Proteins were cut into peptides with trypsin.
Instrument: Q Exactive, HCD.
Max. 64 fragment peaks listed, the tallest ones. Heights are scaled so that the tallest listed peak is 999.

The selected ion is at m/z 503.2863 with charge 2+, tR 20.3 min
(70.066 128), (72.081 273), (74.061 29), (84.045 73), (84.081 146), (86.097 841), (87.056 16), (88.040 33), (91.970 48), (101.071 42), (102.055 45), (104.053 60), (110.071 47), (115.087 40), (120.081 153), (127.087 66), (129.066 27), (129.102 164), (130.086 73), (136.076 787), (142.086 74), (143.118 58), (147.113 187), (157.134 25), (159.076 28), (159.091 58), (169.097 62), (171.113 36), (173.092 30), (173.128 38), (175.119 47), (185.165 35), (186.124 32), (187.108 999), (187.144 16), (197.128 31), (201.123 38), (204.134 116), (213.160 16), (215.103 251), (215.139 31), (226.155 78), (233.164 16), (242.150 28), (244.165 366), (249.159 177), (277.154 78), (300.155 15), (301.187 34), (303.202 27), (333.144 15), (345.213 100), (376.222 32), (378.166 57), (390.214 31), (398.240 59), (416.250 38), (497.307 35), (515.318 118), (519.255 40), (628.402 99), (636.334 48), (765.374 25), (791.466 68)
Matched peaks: 147.113 [y1 +K], 244.165 [y2 +P], 345.213 [y3 +T], 416.250 [y4 +A], 515.318 [y5 +V], 628.402 [y6 +L], 791.466 [y7 +Y], 215.103 [b2 +DV], 378.166 [b3 +Y], 129.102 [y1-H2O], 130.086 [y1-NH3], 226.155 [y2-H2O], 398.240 [y4-H2O], 497.307 [y5-H2O], 249.159 [y5-H2O²⁺], 88.040 [a1], 187.108 [a2], 143.118 [VA-CO internal], 171.113 [VA internal], 173.092 [AT internal], 185.165 [LV-CO internal], 213.160 [LV internal], 277.154 [YL internal], 376.222 [VYL internal], 70.066 [immonium P], 72.081 [immonium V], 74.061 [immonium T], 84.081 [immonium K-NH3], 86.097 [immonium L/I], 136.076 [immonium Y]
Call: DVYLVATPK
Estimated confidence: 99%
Modified residues: none; Error: +3.8 ppm; Intensity explained: 78%; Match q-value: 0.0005; Residues the ladder does not order: D1-V2